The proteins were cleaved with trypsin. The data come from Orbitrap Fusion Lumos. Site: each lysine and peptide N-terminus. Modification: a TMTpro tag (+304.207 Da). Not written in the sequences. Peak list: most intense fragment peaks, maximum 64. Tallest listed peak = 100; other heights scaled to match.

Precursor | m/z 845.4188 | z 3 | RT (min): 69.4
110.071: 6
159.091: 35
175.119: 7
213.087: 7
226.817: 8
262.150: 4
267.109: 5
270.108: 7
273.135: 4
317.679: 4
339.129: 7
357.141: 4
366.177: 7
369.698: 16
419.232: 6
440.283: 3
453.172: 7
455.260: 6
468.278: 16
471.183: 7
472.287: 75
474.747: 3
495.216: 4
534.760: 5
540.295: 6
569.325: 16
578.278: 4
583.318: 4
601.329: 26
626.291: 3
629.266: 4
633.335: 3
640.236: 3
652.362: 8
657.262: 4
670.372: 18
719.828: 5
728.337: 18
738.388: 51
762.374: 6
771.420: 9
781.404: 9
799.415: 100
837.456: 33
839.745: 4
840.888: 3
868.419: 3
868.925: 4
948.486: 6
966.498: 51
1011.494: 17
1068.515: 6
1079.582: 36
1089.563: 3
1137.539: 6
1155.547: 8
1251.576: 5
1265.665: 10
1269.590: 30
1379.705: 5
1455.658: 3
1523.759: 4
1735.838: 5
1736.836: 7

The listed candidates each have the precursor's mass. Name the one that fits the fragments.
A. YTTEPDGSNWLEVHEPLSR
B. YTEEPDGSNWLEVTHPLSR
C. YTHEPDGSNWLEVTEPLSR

YTTEPDGSNWLEVHEPLSR, listed as A.

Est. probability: 99%
Peak identities: 799.415 [b4] | 472.287 [y4] | 738.388 [y6] | 966.498 [y8] | 1079.582 [y9] | 159.091 [immonium W] | 837.456 [y7] | 1269.590 [b9] | 601.329 [y5] | 670.372 [b3] | 1011.494 [b6] | 369.698 [y6^2+] | 569.325 [b2] | 468.278 [b1] | 1265.665 [y10] | 771.420 [a4] | 781.404 [b4-H2O] | 1155.547 [b8] | 652.362 [b3-H2O] | 366.177 [internal EVH] | 471.183 [internal PDGSN] | 270.108 [internal PDG] | 1736.836 [y15 isotope] | 175.119 [y1] | 213.087 [internal PD] | 455.260 [y4-NH3] | 540.295 [y9^2+] | 110.071 [immonium H] | 1068.515 [b7] | 419.232 [y7^2+] | 948.486 [y8-H2O] | 1137.539 [b8-H2O] | 1735.838 [y15] | 1379.705 [y11] | 267.109 [internal HE] | 1251.576 [b9-H2O] | 357.141 [internal PDGS] | 583.318 [y5-H2O] | 839.745 [p-NH3^3+] | 262.150 [y2] | 657.262 [internal PDGSNW] | 1523.759 [y13] | 868.925 [y15^2+ isotope] | 495.216 [internal EVHE] | 1455.658 [b10] | 474.747 [y8-H2O^2+] | 440.283 [a1] | 868.419 [y15^2+] | 633.335 [y10^2+]